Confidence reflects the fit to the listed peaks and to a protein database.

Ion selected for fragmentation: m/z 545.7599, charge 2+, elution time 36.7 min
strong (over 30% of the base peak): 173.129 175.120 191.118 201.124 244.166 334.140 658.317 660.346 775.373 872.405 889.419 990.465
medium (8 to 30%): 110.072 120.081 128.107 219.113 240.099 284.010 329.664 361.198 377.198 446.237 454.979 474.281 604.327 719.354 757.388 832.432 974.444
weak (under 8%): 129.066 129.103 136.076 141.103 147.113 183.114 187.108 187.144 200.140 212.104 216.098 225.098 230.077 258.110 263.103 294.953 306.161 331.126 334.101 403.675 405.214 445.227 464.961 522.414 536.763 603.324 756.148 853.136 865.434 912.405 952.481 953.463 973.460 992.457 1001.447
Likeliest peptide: VTNDGEIWR as its M+1 isotope, probability 0.90
Modified residues: none
Chemical formula: C47H72N14O16
Explained intensity: 37%
Backbone bonds with an ion: 8 of 8
Neutral mass: 1089.505 Da (M+1 peak)
Order not shown by the fragments: none
Ions assigned: 175.12 is y1 | 361.20 is y2 | 474.28 is y3 | 603.32 is y4 | 660.35 is y5 | 775.37 is y6 | 889.42 is y7 | 990.47 is y8 | 201.12 is b2 | 183.11 is b2-H2O | 173.13 is a2 | 331.13 is internal TND | 604.33 is y4 M+1

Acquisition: The biological material was derived from Homo sapiens. The proteins were cleaved with trypsin. How were the ions fragmented? By HCD.